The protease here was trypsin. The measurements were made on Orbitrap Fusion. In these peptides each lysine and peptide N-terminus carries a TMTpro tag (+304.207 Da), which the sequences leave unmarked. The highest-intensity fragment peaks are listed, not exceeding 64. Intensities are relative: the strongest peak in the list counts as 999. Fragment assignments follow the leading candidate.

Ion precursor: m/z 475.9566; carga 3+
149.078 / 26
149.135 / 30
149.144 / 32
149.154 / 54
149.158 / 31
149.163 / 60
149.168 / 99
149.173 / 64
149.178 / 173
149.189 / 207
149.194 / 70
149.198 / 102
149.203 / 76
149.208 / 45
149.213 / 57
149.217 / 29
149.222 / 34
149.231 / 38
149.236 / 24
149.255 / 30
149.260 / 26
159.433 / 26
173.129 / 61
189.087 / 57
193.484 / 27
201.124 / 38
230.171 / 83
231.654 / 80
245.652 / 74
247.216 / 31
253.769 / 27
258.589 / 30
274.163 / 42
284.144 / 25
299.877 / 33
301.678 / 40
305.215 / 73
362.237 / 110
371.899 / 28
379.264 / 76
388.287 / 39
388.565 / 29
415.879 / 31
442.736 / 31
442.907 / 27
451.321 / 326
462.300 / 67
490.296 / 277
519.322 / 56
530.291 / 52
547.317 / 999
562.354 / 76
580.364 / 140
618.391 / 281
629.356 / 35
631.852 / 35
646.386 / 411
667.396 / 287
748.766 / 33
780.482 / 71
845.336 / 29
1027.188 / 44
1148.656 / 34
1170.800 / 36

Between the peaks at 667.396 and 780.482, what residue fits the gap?
Here the gap is 113.086, a match for leucine or isoleucine (L/I) with its residue mass of 113.084.

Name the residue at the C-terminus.
Residue: lysine (K).

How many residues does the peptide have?
Residues: 8.

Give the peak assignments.
y1 at 451.321, y2 at 580.364, y3 at 667.396, y4 at 780.482, b1 at 362.237, b2 at 490.296, b3 at 547.317, b4 at 646.386, y2-H2O at 562.354, b3-NH3 at 530.291, b4-NH3 at 629.356, a2 at 462.300, a3 at 519.322, a4 at 618.391, internal-LS-CO at 173.129, internal-LS at 201.124, cleaved tag at 305.215

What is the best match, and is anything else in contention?
GQGVLSEK
How sure: 99%

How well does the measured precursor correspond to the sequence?
The calculated value is m/z 475.9568, and the resulting error is -0.3 ppm.

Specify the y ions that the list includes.
y1, y2, y3 and y4.

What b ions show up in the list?
b1, b2, b3 and b4.